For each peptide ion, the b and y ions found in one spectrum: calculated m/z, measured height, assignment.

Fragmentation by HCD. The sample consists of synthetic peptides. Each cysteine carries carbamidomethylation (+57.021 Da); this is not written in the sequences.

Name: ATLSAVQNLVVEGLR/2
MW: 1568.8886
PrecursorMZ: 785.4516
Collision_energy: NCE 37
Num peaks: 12
173.092 33 b2+
175.119 74 y1+
345.224 35 y3+
474.267 44 y4+
573.336 47 y5+
672.404 41 y6+
785.488 70 y7+
899.531 87 y8+
1027.589 100 y9+
1126.658 73 y10+
1197.695 38 y11+
1284.727 53 y12+

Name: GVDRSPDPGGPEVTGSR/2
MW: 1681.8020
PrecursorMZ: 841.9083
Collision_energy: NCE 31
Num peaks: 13
157.097 1 b2+
175.119 3 y1+
420.220 1 y4+
428.225 3 b4+
515.257 1 b5+
519.289 2 y5+
706.350 15 y14++
727.337 89 b7+
824.390 4 b8+
938.433 2 b10+
956.480 100 y10+
1168.559 4 y12+
1255.591 1 y13+

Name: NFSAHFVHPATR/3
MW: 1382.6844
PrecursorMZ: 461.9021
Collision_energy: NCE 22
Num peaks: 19
175.119 1 y1+
222.632 14 y4++
262.119 16 b2+
291.161 2 y5++
347.204 1 y3+
349.151 1 b3+
414.230 5 y7++
444.257 19 y4+
470.725 9 b8++
482.759 18 y8++
518.278 14 y9++
561.794 100 y10++
581.315 5 y5+
635.328 7 y11++
680.384 4 y6+
704.315 1 b6+
803.383 3 b7+
827.452 3 y7+
940.442 3 b8+

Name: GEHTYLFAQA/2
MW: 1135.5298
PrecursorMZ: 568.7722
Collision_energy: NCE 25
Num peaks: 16
187.071 1 b2+
218.114 37 y2+
289.151 15 y3+
324.130 2 b3+
351.166 1 b6++
424.701 16 b7++
436.219 5 y4+
460.219 48 b8++
524.248 14 b9++
549.303 1 y5+
588.241 12 b5+
701.325 47 b6+
712.366 1 y6+
848.394 100 b7+
919.431 86 b8+
1047.489 4 b9+

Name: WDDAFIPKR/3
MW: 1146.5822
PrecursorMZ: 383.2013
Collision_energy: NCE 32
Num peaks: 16
175.119 29 y1+
200.637 11 y3++
257.179 1 y4++
303.214 9 y2+
330.713 1 y5++
366.232 1 y6++
400.267 100 y3+
417.140 3 b3+
423.745 1 y7++
481.259 1 y8++
488.178 1 b4+
513.351 18 y4+
635.246 1 b5+
660.419 12 y5+
731.456 5 y6+
846.483 1 y7+

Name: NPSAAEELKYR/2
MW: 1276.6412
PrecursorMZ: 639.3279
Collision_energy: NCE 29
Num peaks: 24
175.119 10 y1+
212.103 31 b2+
299.135 8 b3+
338.182 14 y2+
370.172 6 b4+
419.227 1 y6++
441.209 6 b5+
454.745 5 y7++
466.277 9 y3+
490.264 7 y8++
533.780 31 y9++
570.252 3 b6+
579.361 12 y4+
582.306 100 y10++
699.294 4 b7+
708.404 18 y5+
812.378 1 b8+
837.446 31 y6+
908.484 57 y7+
940.473 1 b9+
979.521 49 y8+
1066.553 36 y9+
1103.537 1 b10+
1163.605 1 y10+

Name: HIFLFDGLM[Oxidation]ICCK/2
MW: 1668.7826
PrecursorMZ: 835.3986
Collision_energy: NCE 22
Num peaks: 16
251.150 100 b2+
398.219 17 b3+
467.174 7 y3+
511.303 36 b4+
658.371 22 b5+
727.294 6 y5+
773.398 39 b6+
830.420 5 b7+
897.399 32 y7+
943.504 8 b8+
1012.426 9 y8+
1090.539 6 b9+
1159.495 31 y9+
1203.623 7 b10+
1272.578 20 y10+
1419.647 75 y11+

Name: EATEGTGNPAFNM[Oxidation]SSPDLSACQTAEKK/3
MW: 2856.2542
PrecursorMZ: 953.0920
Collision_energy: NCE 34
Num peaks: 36
147.113 16 y1+
201.087 63 b2+
275.208 49 y2+
302.135 32 b3+
404.250 22 y3+
432.716 5 y7++
468.234 8 y8++
475.287 33 y4+
488.199 5 b5+
511.750 8 y9++
568.292 6 y10++
576.335 35 y5+
589.246 6 b6+
646.268 12 b7+
674.332 30 y12++
704.394 17 y6+
717.848 7 y13++
760.311 21 b8+
834.882 4 y15++
857.364 4 b9+
864.424 38 y7+
891.904 5 y16++
928.401 15 b10+
935.461 36 y8+
965.438 8 y17++
1000.956 4 y18++
1022.494 54 y9+
1049.483 35 y19++
1075.469 5 b11+
1135.578 41 y10+
1250.604 11 y11+
1347.657 100 y12+
1434.689 20 y13+
1521.721 23 y14+
1668.757 4 y15+
1929.868 4 y17+